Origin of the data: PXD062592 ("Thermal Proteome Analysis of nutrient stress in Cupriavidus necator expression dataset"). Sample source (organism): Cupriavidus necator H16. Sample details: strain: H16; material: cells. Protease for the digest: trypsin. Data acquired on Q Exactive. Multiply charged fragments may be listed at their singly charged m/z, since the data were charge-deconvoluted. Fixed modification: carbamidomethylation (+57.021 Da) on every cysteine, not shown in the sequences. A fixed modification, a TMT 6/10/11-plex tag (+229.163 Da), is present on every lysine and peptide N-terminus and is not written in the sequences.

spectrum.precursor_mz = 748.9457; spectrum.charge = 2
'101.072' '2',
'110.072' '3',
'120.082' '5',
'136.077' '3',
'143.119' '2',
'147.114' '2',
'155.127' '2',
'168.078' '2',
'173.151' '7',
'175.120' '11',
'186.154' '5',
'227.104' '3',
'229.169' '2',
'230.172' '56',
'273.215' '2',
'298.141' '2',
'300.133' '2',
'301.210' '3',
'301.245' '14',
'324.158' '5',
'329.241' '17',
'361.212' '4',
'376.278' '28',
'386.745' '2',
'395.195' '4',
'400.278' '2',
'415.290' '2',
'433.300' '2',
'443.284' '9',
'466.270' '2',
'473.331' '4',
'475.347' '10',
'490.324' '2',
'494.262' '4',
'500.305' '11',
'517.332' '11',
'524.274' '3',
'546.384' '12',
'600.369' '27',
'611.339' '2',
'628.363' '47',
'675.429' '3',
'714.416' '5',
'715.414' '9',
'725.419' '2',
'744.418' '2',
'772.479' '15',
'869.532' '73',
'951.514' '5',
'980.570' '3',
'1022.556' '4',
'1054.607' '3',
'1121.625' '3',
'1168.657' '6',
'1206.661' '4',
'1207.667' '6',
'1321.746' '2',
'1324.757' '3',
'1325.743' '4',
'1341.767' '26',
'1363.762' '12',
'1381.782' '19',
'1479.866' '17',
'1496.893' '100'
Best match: VNGQPPEAVK - 0.99
Mods: only the fixed ones
Chemical formula: C61[13C]8H115N15[15N]2O19
Precursor mass error: +0.3 ppm
Explained intensity: 72%
From protein: Transcription termination factor Rho (rho, A0AAE5ZEC5)
Residues: 119-128
Neutral mass: 1495.877 Da
Order not fixed by the main ion series: none
Fragment ions:
101.072: imm(Q)
227.104: internal-PE
230.172: cleaved tag
298.141: internal-PEA
300.133: internal-NGQ
301.245: a1
324.158: internal-PPE
329.241: b1
376.278: y1
386.745: y5++
395.195: internal-PPEA
415.290: a2
443.284: b2
475.347: y2
494.262: internal-PPEAV
500.305: b3
546.384: y3
600.369: a4
611.339: b4-NH3
628.363: b4
675.429: y4
725.419: b5
772.479: y5
869.532: y6
951.514: b7
980.570: y7-NH3
1022.556: b8
1054.607: y8
1121.625: b9
1168.657: y9
1496.893: precursor